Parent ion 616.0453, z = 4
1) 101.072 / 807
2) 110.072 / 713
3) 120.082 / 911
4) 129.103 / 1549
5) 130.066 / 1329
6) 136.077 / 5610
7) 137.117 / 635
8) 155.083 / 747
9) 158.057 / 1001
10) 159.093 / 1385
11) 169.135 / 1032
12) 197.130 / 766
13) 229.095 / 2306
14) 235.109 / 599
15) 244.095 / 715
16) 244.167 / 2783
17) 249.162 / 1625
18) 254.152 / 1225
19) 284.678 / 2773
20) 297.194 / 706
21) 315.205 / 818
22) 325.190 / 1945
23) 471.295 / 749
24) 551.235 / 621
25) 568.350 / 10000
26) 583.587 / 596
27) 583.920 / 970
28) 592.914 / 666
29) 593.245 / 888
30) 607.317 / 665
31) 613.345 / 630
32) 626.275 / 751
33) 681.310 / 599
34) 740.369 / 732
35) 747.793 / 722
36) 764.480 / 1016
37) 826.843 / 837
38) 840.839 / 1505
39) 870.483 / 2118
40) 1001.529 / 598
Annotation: [(568.350, "y6"), (136.077, "Imm-Y"), (244.167, "y2"), (284.678, "y6++"), (325.190, "internal-PGVA"), (129.103, "y1-H2O"), (840.839, "b13-NH3++"), (159.093, "Imm-W"), (254.152, "internal-VPG"), (169.135, "internal-PV-CO"), (315.205, "y3"), (101.072, "a1"), (197.130, "internal-PV"), (471.295, "y5"), (155.083, "internal-PG"), (747.793, "b12-NH3++"), (244.095, "b2"), (297.194, "y3-H2O")]
Putative IDs: {"QDYSEEC(+57.02)GRKEEWPVPGVAPK": "90%"}
Mods: carbamidomethylation on C7
Elemental formula: C107H161N29O36S
Share of listed intensity explained: 63%
Backbone bonds with an ion: 5 of 20
Protein match: Phostensin (PPP1R18, Q6NYC8)
Protein positions: 270-290
Species: Homo sapiens
Precursor neutral mass: 2460.152 Da

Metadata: Origin (species): Homo sapiens. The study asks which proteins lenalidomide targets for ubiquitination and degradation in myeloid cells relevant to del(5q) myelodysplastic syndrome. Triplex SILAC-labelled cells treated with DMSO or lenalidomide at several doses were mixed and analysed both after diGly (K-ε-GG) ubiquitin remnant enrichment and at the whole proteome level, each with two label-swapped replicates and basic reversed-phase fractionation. Sample details: extract: whole proteome; method: triplex SILAC (light/medium/heavy), basic reversed-phase fractionation, Q Exactive; silac mix: light DMSO, medium lenalidomide 1 uM, heavy lenalidomide 10 uM; fraction: 20. Protease for the digest: trypsin. Tandem mass spectra were obtained by HCD.